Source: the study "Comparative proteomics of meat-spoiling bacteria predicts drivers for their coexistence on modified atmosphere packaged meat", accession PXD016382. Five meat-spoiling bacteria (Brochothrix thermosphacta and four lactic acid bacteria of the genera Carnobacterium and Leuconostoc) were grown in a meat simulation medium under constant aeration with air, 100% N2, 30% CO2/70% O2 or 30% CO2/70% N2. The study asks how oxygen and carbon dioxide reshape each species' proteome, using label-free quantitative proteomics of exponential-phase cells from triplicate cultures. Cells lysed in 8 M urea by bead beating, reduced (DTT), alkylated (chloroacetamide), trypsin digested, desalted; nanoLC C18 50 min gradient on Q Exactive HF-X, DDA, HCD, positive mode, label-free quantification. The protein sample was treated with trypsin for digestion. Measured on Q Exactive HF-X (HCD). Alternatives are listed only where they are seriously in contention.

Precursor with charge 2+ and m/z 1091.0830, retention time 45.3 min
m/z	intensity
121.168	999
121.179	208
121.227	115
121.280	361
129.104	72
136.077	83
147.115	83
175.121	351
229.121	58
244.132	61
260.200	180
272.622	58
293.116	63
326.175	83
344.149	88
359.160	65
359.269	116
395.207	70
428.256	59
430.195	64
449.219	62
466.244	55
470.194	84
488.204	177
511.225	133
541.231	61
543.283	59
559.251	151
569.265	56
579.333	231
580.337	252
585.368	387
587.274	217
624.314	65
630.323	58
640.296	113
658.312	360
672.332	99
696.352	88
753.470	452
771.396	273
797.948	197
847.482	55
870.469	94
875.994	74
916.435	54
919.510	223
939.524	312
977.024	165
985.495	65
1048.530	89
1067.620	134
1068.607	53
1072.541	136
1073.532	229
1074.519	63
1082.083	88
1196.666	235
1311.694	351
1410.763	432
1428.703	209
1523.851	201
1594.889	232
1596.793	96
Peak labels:
129.104 y1-H2O
147.115 y1
229.121 b2
244.132 internal SGV
260.200 y2
326.175 internal PEV
344.149 b3
359.160 internal DSGV
359.269 y3
430.195 internal DEKG
470.194 b5-H2O
488.204 b5
569.265 b6-H2O
585.368 y5
587.274 b6
640.296 b7-H2O
658.312 b7
771.396 b8
797.948 y15++
847.482 y16++
870.469 b9
875.994 y17++
919.510 y18++
939.524 y9
977.024 y19++
985.495 b10
1067.620 y10
1082.083 precursor-H2O++
1196.666 y11
1311.694 y12
1410.763 y13
1428.703 b14
1523.851 y14
1594.889 y15
1596.793 b16
Peptide candidates:
1) VEDSGVAIVDEKGEPAPEVLK (0.99)
Mods: none
Elemental formula: C95H157N23O35
Theoretical neutral mass: 2180.1212 Da
Matched intensity: 55%
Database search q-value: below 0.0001
Protein match: RNA polymerase sigma factor SigA (rpoD, A0AB35G0F0)
Protein positions: 112-132
Species: Leuconostoc gelidum
Measured neutral mass: 2180.151 Da